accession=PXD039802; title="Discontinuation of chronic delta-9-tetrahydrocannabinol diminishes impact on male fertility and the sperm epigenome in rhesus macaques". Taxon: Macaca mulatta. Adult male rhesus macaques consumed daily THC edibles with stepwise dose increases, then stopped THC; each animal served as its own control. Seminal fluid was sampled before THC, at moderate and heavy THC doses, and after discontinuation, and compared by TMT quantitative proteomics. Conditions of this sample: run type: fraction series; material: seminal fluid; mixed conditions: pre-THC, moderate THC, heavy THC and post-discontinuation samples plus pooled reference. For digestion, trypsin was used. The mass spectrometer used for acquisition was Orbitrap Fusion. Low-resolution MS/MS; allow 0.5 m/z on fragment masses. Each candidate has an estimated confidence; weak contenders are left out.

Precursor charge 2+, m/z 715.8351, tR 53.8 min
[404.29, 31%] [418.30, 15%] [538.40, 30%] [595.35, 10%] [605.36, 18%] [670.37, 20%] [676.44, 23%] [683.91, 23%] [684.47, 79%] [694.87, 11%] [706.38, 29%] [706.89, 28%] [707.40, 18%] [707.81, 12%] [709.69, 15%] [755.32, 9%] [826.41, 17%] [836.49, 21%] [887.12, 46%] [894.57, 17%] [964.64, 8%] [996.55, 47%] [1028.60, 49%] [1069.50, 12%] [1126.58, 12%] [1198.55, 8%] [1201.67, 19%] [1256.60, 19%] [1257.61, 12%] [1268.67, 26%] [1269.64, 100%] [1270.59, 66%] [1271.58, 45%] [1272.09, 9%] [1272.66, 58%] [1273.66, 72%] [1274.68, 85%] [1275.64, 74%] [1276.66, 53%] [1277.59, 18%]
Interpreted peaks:
y4 595.35
y5 +C(+57.02) 755.32
y6 +A 826.41
y8 +GW 1069.50
b3 +(+304.21)-GGW 605.36
b4 +A 676.44
b5 +C(+57.02) 836.49
b6 +C(+57.02) 996.55
b8 +PY 1256.60
y3-NH3 418.30
precursor-H2O²⁺ 706.89
b8 13C 1257.61
Proposed sequence: (+304.21)-GGWAC(+57.02)C(+57.02)PYR, probability 90%
Calculated monoisotopic mass: 1429.6556 Da | Precursor error: +0.1 ppm | Intensity explained: 18% | Neutral mass: 1429.656 Da | Residues the ladder does not order: G2-W3, P7-Y8